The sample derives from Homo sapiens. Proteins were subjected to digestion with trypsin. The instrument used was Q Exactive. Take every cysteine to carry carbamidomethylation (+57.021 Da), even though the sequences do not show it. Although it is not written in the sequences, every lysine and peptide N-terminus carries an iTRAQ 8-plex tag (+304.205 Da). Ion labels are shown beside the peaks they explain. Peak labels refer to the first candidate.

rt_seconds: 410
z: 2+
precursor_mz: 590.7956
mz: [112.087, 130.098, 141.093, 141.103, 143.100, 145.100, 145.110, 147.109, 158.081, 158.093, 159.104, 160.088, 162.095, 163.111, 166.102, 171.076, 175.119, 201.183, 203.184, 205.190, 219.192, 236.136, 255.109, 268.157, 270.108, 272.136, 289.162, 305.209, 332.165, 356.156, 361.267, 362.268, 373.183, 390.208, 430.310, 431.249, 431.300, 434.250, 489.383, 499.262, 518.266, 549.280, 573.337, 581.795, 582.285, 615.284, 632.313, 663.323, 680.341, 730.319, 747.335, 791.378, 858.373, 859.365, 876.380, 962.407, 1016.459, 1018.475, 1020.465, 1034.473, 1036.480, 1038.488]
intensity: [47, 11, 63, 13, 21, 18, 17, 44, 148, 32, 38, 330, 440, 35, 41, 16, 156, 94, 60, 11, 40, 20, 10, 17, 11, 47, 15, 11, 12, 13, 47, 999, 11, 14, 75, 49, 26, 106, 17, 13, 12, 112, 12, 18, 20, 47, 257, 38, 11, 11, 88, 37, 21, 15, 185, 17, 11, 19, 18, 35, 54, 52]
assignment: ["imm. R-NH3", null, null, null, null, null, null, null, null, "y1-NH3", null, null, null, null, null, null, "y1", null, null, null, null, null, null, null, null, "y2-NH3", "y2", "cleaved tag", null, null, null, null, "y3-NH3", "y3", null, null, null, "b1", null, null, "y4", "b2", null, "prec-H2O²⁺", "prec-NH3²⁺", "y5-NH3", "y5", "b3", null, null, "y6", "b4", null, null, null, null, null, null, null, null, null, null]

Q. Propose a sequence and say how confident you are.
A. EDNQTNR [very high]

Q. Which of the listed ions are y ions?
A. y1, y2, y3, y4, y5 and y6.

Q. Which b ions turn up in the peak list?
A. b1, b2, b3 and b4.